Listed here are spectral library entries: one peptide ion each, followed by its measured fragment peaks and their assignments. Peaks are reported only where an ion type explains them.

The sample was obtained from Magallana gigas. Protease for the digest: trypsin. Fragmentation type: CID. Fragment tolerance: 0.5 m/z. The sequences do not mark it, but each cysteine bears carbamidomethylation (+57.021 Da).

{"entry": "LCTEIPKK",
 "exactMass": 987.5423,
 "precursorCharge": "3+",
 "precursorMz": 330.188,
 "mz": [186.77,243.34,274.19,358.43,372.35,373.33,438.36,485.35,504.22,505.17],
 "intensity": [84,238,127,650,364,64,999,66,195,41],
 "ann": ["y3 2+","y4 2+","b2","y6 2+","y3","y3 isotope","y7 2+","y4","b4","b4 isotope"]}
Conf.: almost certain, 99%